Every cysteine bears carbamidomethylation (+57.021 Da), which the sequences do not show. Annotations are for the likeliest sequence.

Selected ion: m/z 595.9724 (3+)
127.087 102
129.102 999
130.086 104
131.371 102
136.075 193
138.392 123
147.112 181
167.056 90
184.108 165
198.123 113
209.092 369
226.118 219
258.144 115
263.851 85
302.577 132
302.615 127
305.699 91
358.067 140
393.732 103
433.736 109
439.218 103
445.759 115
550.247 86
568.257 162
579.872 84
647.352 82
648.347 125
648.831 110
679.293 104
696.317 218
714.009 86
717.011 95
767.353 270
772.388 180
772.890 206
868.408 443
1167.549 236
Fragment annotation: 147.112 is y1; 439.218 is y3; 568.257 is y4; 696.317 is y5; 767.353 is y6; 868.408 is y7; 1167.549 is y10; 772.388 is y13(2+); 129.102 is y1-H2O; 130.086 is y1-NH3; 258.144 is y2-H2O; 550.247 is y4-H2O; 679.293 is y5-NH3; 226.118 is b2-NH3; 136.075 is imm Y; 772.890 is y13(2+) 13C
First choice: NKFTKGEITAQEYEK - very strong
Mods: none | Formula: C79H124N20O27 | Theoretical neutral mass: 1784.8945 Da | Mass error: +0.5 ppm | Share of listed intensity explained: 60% | Bond coverage: 8 of 14 | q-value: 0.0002 | From protein: 5-methyltetrahydropteroyltriglutamate--homocysteine S-methyltransferase (ASPBRDRAFT_31046, A0A1L9UI03) | Organism: Aspergillus brasiliensis | Neutral mass: 1784.895 Da

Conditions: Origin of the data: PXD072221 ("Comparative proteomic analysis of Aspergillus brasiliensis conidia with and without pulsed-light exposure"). Biological source: Aspergillus brasiliensis CBS 101740. Shotgun proteomics compared Aspergillus brasiliensis conidia exposed to a high-fluence pulsed-light treatment (xenon lamp) with untreated conidia, to assess molecular alterations such as oxidative damage. Four biological replicates per condition, label-free. Proteins briefly migrated in SDS-PAGE, excised as a single band, cysteines alkylated, trypsin digested; label-free LC-MS/MS on a Q Exactive HF. Recorded for this sample: strain: CBS 101740; material: conidia; treatment: untreated control; dose: 0 J/cm2. The proteins had been digested by trypsin. Acquired on Q Exactive HF.